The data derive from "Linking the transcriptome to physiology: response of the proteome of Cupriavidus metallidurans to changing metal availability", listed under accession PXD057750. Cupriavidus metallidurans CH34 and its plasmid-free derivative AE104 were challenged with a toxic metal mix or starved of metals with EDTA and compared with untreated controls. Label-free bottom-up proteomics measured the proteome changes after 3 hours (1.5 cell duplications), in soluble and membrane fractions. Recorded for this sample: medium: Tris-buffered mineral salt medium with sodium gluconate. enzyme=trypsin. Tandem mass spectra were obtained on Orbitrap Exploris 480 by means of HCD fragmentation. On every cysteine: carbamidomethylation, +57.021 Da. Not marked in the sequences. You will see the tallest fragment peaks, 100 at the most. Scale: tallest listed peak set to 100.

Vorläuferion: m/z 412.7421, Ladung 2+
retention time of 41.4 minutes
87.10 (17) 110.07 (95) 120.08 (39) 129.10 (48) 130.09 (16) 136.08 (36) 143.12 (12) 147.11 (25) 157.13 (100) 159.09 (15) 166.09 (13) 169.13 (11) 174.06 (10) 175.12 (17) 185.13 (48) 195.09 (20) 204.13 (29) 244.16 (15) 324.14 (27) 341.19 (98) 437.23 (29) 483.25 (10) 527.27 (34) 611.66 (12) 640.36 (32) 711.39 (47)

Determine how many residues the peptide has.
Length: 7 residues.

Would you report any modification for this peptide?
No modifications to list.

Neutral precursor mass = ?
Result 823.470 Da; calc: (m/z − 1.00728) × 2.

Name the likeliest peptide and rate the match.
LALWHGK (secure, 99%)

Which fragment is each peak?
147.11 = y1 | 204.13 = y2 | 341.19 = y3 | 527.27 = y4 | 640.36 = y5 | 711.39 = y6 | 185.13 = b2 | 129.10 = y1-H2O | 130.09 = y1-NH3 | 157.13 = a2 | 195.09 = int HG | 324.14 = int WH | 437.23 = int LWH | 110.07 = Imm-H | 159.09 = Imm-W

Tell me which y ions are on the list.
y1, y2, y3, y4, y5 and y6.

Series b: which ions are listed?
b2.

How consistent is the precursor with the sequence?
Theoretical m/z 412.7425; mass error -1.0 ppm.

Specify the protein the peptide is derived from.
DNA-binding response regulator in two-component regulatory system with QseC (qseB, Q1LDT5), residues 140 to 146.